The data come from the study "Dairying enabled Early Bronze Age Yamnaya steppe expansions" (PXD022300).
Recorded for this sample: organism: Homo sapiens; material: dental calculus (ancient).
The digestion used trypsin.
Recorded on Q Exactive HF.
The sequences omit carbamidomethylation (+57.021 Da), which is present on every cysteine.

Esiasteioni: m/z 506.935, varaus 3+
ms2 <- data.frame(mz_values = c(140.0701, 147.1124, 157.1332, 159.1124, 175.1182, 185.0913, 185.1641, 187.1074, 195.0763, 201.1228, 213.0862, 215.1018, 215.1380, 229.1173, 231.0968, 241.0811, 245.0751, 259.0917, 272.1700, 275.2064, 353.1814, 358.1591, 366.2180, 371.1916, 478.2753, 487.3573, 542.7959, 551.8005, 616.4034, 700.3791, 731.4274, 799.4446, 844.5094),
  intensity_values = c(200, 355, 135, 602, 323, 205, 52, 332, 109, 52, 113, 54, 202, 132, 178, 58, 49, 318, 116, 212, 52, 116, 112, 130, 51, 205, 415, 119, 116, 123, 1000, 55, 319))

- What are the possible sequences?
  ETSVEEIN(+0.98)EIVKK
Confidence: confident

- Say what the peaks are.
  y6 731.4274; int. SV-CO 159.1124; y9-H2O^2 542.7959; y1 147.1124; int. SV 187.1074; y7 844.5094; int. EE 259.0917; y2 275.2064; y4 487.3573; b2 231.0968; int. VE 229.1173; y9^2 551.8005; int. VEE 358.1591; y5 616.4034; b2-H2O 213.0862; y6^2 366.2180; int. EE-H2O 241.0811; int. VE-CO 201.1228; y8-H2O^2 478.2753; int. N(+0.98)E 245.0751

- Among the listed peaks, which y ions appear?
  y1, y2, y4, y5, y6, y7 and y9.